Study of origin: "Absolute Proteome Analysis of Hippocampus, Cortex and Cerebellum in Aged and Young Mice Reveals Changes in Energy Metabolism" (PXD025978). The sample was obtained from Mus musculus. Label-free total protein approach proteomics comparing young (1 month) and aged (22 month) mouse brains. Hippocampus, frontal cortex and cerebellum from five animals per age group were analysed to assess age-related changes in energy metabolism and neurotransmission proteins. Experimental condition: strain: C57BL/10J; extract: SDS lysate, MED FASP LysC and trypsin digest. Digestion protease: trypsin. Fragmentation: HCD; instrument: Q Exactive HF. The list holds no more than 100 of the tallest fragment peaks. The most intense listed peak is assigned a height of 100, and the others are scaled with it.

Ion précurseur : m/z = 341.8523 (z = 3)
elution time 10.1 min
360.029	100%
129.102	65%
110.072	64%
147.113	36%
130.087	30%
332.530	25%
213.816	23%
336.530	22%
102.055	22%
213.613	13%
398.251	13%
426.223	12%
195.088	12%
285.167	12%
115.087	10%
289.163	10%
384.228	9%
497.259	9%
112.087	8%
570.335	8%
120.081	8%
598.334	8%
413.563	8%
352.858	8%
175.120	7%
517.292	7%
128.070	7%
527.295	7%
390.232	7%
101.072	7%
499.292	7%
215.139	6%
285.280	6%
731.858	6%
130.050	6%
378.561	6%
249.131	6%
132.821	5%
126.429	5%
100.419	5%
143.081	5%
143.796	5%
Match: RQLEAHNR - 99%
PTMs: none | Chemical formula: C41H70N18O13 | Calculated monoisotopic mass: 1022.5370 Da | Share of listed intensity explained: 32% | Bond coverage: 6 of 7 | From protein: Neurofilament heavy polypeptide (Nefh, P19246) | Organism: Mus musculus | Observed mass: 1022.535 Da | Specificity: one end was not made by the enzyme | Stretches of unproven order: R1-Q2
Peak assignments: 101.07: imm Q | 102.06: imm E | 110.07: imm H | 112.09: imm R-NH3 | 175.12: y1 | 213.61: y3^2 | 249.13: y4^2 | 285.17: b2 | 289.16: y2 | 398.25: b3 | 426.22: y3 | 497.26: y4 | 527.30: b4 | 570.34: a5 | 598.33: b5